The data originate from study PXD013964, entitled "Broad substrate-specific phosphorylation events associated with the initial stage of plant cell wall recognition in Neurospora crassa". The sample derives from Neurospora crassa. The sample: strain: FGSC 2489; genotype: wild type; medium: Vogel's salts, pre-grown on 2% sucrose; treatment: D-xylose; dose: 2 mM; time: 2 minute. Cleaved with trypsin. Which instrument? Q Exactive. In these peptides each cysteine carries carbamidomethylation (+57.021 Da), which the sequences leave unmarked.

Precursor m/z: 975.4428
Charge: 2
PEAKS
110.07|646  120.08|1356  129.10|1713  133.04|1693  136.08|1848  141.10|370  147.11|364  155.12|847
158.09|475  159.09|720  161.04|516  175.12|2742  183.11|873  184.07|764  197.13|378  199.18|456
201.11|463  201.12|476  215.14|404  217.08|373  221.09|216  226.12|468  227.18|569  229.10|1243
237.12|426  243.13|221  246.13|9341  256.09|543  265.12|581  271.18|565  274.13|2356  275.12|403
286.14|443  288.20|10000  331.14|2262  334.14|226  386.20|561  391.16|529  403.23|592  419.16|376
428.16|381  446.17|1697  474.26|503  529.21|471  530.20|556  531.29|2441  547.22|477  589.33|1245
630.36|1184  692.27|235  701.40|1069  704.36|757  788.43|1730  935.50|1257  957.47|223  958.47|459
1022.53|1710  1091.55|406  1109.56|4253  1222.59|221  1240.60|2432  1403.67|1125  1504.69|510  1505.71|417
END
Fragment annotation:
- 175.12: y1
- 288.20: y2
- 403.23: y3
- 531.29: y5
- 630.36: y6
- 701.40: y7
- 788.43: y8
- 935.50: y9
- 1022.53: y10
- 1109.56: y11
- 1240.60: y12
- 1403.67: y13
- 274.13: b2
- 331.14: b3
- 446.17: b4
- 547.22: b5
- 158.09: y1-NH3
- 271.18: y2-NH3
- 386.20: y3-NH3
- 1091.55: y11-H2O
- 1222.59: y12-H2O
- 428.16: b4-H2O
- 529.21: b5-H2O
- 692.27: b6-H2O
- 133.04: a1
- 246.13: a2
- 217.08: int DT
- 237.12: int TY-CO
- 265.12: int TY
- 286.14: int LGD
- 120.08: immonium F
- 136.08: immonium Y
Best match: CLGDTYMSSFSAVGADLR
Certainty: 99%
Modified residues: only the fixed ones
Theoretical neutral mass: 1948.8659 Da
Bonds covered: 15 of 17
From protein: Deoxyhypusine synthase (dys-1, P49365)
Taxon: Neurospora crassa
Measured neutral mass: 1948.871 Da
Order taken from the database: C1-L2, G14-A15